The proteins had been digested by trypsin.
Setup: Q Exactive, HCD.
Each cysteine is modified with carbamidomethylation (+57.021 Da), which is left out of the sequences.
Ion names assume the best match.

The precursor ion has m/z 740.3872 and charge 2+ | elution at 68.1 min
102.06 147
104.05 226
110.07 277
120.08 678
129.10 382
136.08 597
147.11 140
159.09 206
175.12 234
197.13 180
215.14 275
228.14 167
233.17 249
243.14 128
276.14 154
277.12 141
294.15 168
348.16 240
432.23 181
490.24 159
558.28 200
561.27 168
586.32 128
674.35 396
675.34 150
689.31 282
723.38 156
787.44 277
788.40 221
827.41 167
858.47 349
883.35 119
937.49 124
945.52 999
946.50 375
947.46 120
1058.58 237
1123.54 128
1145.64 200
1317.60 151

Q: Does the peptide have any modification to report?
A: The answer is no.

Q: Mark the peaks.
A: 175.12 (y1); 432.23 (y4); 561.27 (y5); 674.35 (y6); 787.44 (y7); 858.47 (y8); 945.52 (y9); 1058.58 (y10); 1145.64 (y11); 788.40 (b8-H2O); 102.06 (E immonium); 136.08 (Y immonium)

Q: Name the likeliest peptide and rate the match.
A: YGNSLSAILEGEAR
Confidence in the match: high, 99%

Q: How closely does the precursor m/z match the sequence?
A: A theoretical m/z of 740.3755 puts the error at +15.8 ppm.

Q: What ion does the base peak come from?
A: m/z 945.52 is y9: the last 9 residues (SAILEGEAR), charge 1+.